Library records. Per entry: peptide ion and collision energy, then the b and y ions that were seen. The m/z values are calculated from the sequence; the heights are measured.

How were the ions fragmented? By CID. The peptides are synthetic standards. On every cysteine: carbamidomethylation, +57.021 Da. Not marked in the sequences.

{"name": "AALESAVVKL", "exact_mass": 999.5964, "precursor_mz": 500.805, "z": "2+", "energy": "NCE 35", "mzs": [869.509, 858.529, 745.445, 741.414, 642.346, 616.403, 543.277, 529.371, 472.240, 465.287, 458.334, 435.258, 429.768, 385.208, 373.226, 359.265, 260.197, 256.166], "intensities": [350, 180, 180, 1000, 220, 200, 120, 70, 170, 170, 130, 780, 310, 170, 20, 120, 410, 60], "annotation": ["b9", "y8", "y7", "b8", "b7", "y6", "b6", "y5", "b5", "y9^2+", "y4", "b9^2+", "y8^2+", "b4", "y7^2+", "y3", "y2", "b3"]}

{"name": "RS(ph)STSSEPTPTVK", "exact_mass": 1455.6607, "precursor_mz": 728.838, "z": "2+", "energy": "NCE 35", "mzs": [1310.562, 1300.567, 1211.494, 1133.568, 1046.536, 1013.394, 945.489, 858.457, 815.293, 771.425, 686.250, 655.785, 650.787, 642.382, 606.251, 599.219, 555.727, 545.329, 512.186, 507.200, 444.282, 347.229, 324.107, 246.181], "intensities": [90, 20, 20, 290, 70, 130, 140, 120, 330, 80, 20, 130, 40, 1000, 40, 20, 30, 30, 30, 20, 640, 20, 140, 60], "annotation": ["b12", "y12", "b11", "y11", "y10", "b9", "y9", "y8", "b7", "y7", "b6", "b12^2+", "y12^2+", "y6", "b11^2+", "b5", "b10^2+", "y5", "b4", "b9^2+", "y4", "y3", "b2", "y2"]}

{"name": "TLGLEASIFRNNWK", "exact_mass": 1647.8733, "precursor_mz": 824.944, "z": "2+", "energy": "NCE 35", "mzs": [1502.775, 1434.749, 1377.727, 1316.696, 1264.643, 1202.653, 1135.601, 1088.610, 1064.564, 977.532, 932.509, 864.448, 785.440, 774.420, 751.891, 717.379, 689.367, 672.356, 658.852, 632.825, 601.830, 585.324, 568.304, 561.278, 544.809, 532.785, 514.287, 447.235, 385.245, 333.192, 272.160], "intensities": [228, 139, 38, 380, 380, 152, 684, 240, 633, 329, 63, 671, 127, 190, 114, 1000, 203, 63, 76, 165, 51, 51, 203, 139, 76, 63, 76, 63, 76, 127, 152], "annotation": ["b13", "y12", "y11", "b12", "y10", "b11", "y9", "b10", "y8", "y7", "b9", "y6", "b8", "y13^2+", "b13^2+", "y5", "y11^2+", "b7", "b12^2+", "y10^2+", "b11^2+", "b6", "y9^2+", "y4", "b10^2+", "y8^2+", "b5", "y3", "b4", "y2", "b3"]}

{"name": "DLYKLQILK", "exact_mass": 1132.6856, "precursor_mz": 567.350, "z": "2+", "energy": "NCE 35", "mzs": [987.587, 905.582, 874.503, 761.419, 742.519, 633.361, 614.424, 520.277, 509.837, 501.340, 453.295, 437.755, 392.182, 373.281, 371.763, 260.197, 229.118], "intensities": [400, 670, 460, 210, 820, 150, 910, 60, 820, 280, 1000, 20, 110, 110, 60, 160, 180], "annotation": ["b8", "y7", "b7", "b6", "y6", "b5", "y5", "b4", "y8^2+", "y4", "y7^2+", "b7^2+", "b3", "y3", "y6^2+", "y2", "b2"]}

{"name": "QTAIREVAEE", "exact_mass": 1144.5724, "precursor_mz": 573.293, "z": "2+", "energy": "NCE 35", "mzs": [1017.521, 998.527, 916.473, 869.484, 845.436, 798.447, 732.352, 699.378, 509.264, 499.767, 458.740, 447.209, 435.246, 414.235, 399.727, 350.193, 348.140, 301.151, 285.672, 277.103, 230.114], "intensities": [13, 211, 316, 553, 158, 592, 487, 53, 105, 1000, 105, 132, 53, 158, 39, 26, 566, 53, 53, 224, 92], "annotation": ["y9", "b9", "y8", "b8", "y7", "b7", "y6", "b6", "y9^2+", "b9^2+", "y8^2+", "y4", "b8^2+", "b4", "b7^2+", "b6^2+", "y3", "b3", "b5^2+", "y2", "b2"]}

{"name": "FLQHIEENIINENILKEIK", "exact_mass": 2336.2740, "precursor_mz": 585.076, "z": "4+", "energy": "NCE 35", "mzs": [1124.573, 1011.489, 975.039, 910.981, 906.509, 897.446, 854.439, 849.967, 785.446, 768.404, 743.503, 731.063, 720.925, 693.369, 676.354, 663.903, 650.362, 639.361, 630.419, 619.332, 607.361, 604.675, 566.981, 562.790, 550.819, 526.277, 523.966, 517.334, 506.248, 493.798, 480.952, 449.227, 442.938, 429.276, 405.243, 389.218, 384.706, 261.160, 260.197], "intensities": [30, 120, 20, 10, 20, 30, 20, 40, 100, 40, 10, 100, 130, 260, 30, 140, 70, 20, 20, 20, 1000, 30, 90, 290, 300, 30, 20, 10, 170, 30, 10, 40, 20, 20, 30, 10, 40, 60, 50], "annotation": ["b9", "b8", "y16^2+", "b15^2+", "y15^2+", "b7", "b14^2+", "y14^2+", "y13^2+", "b6", "y6", "b18^3+", "y12^2+", "b17^3+", "b11^2+", "y11^2+", "y16^3+", "b5", "y5", "b10^2+", "y10^2+", "y15^3+", "y14^3+", "b9^2+", "y9^2+", "b4", "y13^3+", "y4", "b8^2+", "y8^2+", "y12^3+", "b7^2+", "y11^3+", "y7^2+", "y10^3+", "b3", "b6^2+", "b2", "y2"]}

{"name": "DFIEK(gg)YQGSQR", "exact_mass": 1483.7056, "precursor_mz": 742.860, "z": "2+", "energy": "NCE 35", "mzs": [1310.601, 1222.617, 1182.543, 1109.533, 1095.510, 1038.489, 980.491, 910.430, 747.367, 738.353, 685.347, 611.812, 575.290, 555.270, 505.229, 490.749, 447.231, 390.210, 376.187, 303.178, 263.103], "intensities": [80, 50, 50, 460, 100, 340, 560, 220, 30, 170, 710, 660, 600, 230, 110, 120, 1000, 190, 130, 80, 190], "annotation": ["b10", "y9", "b9", "y8", "b8", "b7", "y7", "b6", "b5", "y6", "y10^2+", "y9^2+", "y5", "y8^2+", "b4", "y7^2+", "y4", "y3", "b3", "y2", "b2"]}

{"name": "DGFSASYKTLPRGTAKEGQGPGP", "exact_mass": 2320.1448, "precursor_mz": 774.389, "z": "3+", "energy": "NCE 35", "mzs": [1251.644, 1103.566, 1075.055, 1070.515, 1026.511, 1001.521, 998.490, 957.431, 941.469, 933.971, 922.487, 905.460, 878.971, 856.384, 840.421, 797.439, 741.373, 733.392, 728.289, 690.849, 682.868, 662.338, 641.289, 626.326, 577.799, 512.246, 478.193, 407.156, 327.166, 320.124, 270.145], "intensities": [42, 56, 28, 56, 310, 986, 282, 366, 14, 42, 1000, 85, 423, 56, 70, 338, 28, 465, 56, 28, 155, 169, 28, 211, 28, 42, 14, 28, 56, 42, 70], "annotation": ["y13", "y22^2+", "y21^2+", "b10", "b20^2+", "y20^2+", "y11", "b9", "y10", "b18^2+", "y18^2+", "b17^2+", "y17^2+", "b8", "y9", "y16^2+", "b14^2+", "y15^2+", "b7", "b13^2+", "y14^2+", "b12^2+", "y7", "y13^2+", "y12^2+", "y6", "b5", "b4", "y4", "b3", "y3"]}

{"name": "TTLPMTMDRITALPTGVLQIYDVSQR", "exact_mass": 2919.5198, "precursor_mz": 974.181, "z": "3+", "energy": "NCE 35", "mzs": [1799.939, 1659.906, 1643.849, 1588.869, 1475.785, 1445.749, 1410.243, 1378.733, 1373.711, 1359.719, 1332.665, 1309.682, 1303.177, 1277.685, 1266.166, 1261.628, 1220.663, 1216.632, 1189.131, 1160.580, 1159.118, 1138.607, 1121.595, 1077.587, 1073.087, 1047.496, 1021.045, 1015.573, 1008.511, 957.015, 937.523, 900.473, 891.395, 880.981, 880.452, 850.939, 830.457, 822.428, 794.938, 776.368, 771.905, 767.368, 738.396, 723.378, 689.870, 666.836, 645.328, 639.346, 631.318, 610.835, 604.305, 544.280, 489.278, 440.730, 390.210, 303.178], "intensities": [20, 20, 10, 40, 660, 840, 10, 50, 180, 40, 330, 180, 510, 100, 850, 100, 100, 110, 80, 410, 470, 100, 440, 810, 40, 30, 360, 30, 580, 360, 60, 600, 240, 270, 490, 130, 70, 110, 310, 10, 40, 870, 1000, 120, 20, 80, 40, 70, 30, 20, 490, 30, 140, 20, 360, 70], "annotation": ["b17", "y15", "b15", "y14", "y13", "b13", "y25^2+", "y12", "b25^2+", "y24^2+", "b12", "b24^2+", "y23^2+", "y11", "b23^2+", "b11", "y10", "b22^2+", "y21^2+", "b10", "b21^2+", "y20^2+", "y9", "b20^2+", "y19^2+", "b9", "b19^2+", "y18^2+", "y8", "b18^2+", "y17^2+", "b17^2+", "b8", "y16^2+", "y7", "b16^2+", "y15^2+", "b15^2+", "y14^2+", "b7", "b14^2+", "y6", "y13^2+", "b13^2+", "y12^2+", "b12^2+", "b6", "y11^2+", "b11^2+", "y10^2+", "y5", "b5", "y4", "y7^2+", "y3", "y2"]}

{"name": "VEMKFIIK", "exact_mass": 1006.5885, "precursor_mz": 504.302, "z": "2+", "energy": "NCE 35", "mzs": [908.527, 861.490, 779.485, 748.406, 648.444, 635.322, 520.349, 488.254, 454.767, 390.246, 373.281, 360.159, 260.678, 260.197, 229.118, 147.113], "intensities": [90, 270, 1000, 150, 190, 30, 170, 20, 180, 470, 30, 20, 20, 90, 280, 30], "annotation": ["y7", "b7", "y6", "b6", "y5", "b5", "y4", "b4", "y7^2+", "y6^2+", "y3", "b3", "y4^2+", "y2", "b2", "y1"]}

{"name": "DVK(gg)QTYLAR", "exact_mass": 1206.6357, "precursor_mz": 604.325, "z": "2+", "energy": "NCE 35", "mzs": [1033.531, 993.548, 962.494, 849.410, 751.410, 686.347, 623.351, 585.299, 546.812, 522.303, 497.277, 457.241, 359.240, 246.156, 175.119], "intensities": [50, 40, 40, 50, 380, 20, 200, 70, 210, 130, 1000, 260, 110, 60, 20], "annotation": ["b8", "y7", "b7", "b6", "y6", "b5", "y5", "b4", "y8^2+", "y4", "y7^2+", "b3", "y3", "y2", "y1"]}

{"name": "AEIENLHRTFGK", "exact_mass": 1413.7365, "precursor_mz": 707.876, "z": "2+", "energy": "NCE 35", "mzs": [1268.638, 1214.664, 1211.617, 1101.580, 1064.548, 972.537, 963.501, 858.494, 807.400, 745.410, 672.357, 670.341, 634.823, 608.352, 606.312, 557.257, 551.294, 532.778, 486.772, 482.254, 452.250, 443.214, 373.209, 351.203, 314.171, 204.134], "intensities": [50, 30, 130, 110, 80, 200, 190, 120, 190, 400, 60, 100, 300, 1000, 120, 50, 110, 130, 110, 50, 100, 40, 10, 60, 40, 20], "annotation": ["b11", "y10", "b10", "y9", "b9", "y8", "b8", "y7", "b7", "y6", "y11^2+", "b6", "b11^2+", "y5", "b10^2+", "b5", "y9^2+", "b9^2+", "y8^2+", "b8^2+", "y4", "b4", "y6^2+", "y3", "b3", "y2"]}

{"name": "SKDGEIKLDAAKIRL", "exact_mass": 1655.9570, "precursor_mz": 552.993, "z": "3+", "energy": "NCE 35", "mzs": [986.515, 899.567, 786.483, 785.470, 763.438, 758.404, 721.422, 685.388, 671.456, 663.909, 635.398, 630.309, 628.846, 600.419, 570.877, 529.382, 517.225, 514.335, 493.761, 450.287, 436.248, 401.287, 393.745, 336.232, 331.161, 300.713, 288.203, 265.195, 216.134, 166.084], "intensities": [30, 30, 60, 10, 20, 20, 1000, 30, 80, 320, 20, 50, 20, 60, 150, 110, 60, 90, 60, 60, 20, 40, 20, 90, 40, 10, 20, 10, 50, 20], "annotation": ["b9", "y8", "y7", "y14^2+", "b14^2+", "b7", "y13^2+", "b13^2+", "y6", "y12^2+", "y11^2+", "b6", "b12^2+", "y5", "y10^2+", "y4", "b5", "y9^2+", "b9^2+", "y8^2+", "b8^2+", "y3", "y7^2+", "y6^2+", "b3", "y5^2+", "y2", "y4^2+", "b2", "b3^2+"]}